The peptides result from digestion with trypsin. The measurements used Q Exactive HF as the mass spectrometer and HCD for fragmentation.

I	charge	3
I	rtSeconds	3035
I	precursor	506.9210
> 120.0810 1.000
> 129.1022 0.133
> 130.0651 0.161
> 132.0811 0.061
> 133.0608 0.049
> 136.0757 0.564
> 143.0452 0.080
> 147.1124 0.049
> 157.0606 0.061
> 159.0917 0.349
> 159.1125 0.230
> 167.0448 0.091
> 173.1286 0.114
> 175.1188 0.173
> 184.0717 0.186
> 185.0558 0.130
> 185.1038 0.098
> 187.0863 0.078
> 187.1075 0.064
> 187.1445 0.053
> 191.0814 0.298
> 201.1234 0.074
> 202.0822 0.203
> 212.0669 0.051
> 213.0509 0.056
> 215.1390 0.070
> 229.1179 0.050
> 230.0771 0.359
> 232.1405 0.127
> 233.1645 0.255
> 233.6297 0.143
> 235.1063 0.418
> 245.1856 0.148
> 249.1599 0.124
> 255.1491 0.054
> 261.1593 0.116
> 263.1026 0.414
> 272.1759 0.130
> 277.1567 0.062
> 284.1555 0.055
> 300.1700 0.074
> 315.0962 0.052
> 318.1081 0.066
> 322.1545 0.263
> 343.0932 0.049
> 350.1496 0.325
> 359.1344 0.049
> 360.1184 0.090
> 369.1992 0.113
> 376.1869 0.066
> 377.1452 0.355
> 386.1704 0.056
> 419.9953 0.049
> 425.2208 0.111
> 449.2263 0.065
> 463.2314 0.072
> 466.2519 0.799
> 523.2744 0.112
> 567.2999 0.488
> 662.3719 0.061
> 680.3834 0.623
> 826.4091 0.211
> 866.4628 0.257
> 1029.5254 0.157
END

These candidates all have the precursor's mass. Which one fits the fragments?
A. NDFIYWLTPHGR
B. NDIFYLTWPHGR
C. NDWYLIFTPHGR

Choice A, NDFIYWLTPHGR.

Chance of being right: 0.99
Peak labels:
120.0810  immonium F
466.2519  y4
680.3834  y6
136.0757  immonium Y
567.2999  y5
235.1063  DF-CO internal
263.1026  DF internal
230.0771  b2
377.1452  b3
159.0917  immonium W
350.1496  YW internal
322.1545  YW-CO internal
866.4628  y7
233.1645  FI-CO internal
202.0822  a2
175.1188  y1
1029.5254  y8
233.6297  y4^2+
272.1759  WL-CO internal
232.1405  y2
249.1599  IY-CO internal
261.1593  FI internal
369.1992  y3
425.2208  y7-NH3^2+
185.1038  y3^2+
360.1184  b3-NH3
300.1700  WL internal
463.2314  IYW internal
215.1390  LT internal
376.1869  DFI internal
449.2263  y4-NH3
277.1567  IY internal
662.3719  y6-H2O
213.0509  b2-NH3
284.1555  y5^2+
187.1445  LT-CO internal
212.0669  b2-H2O
359.1344  b3-H2O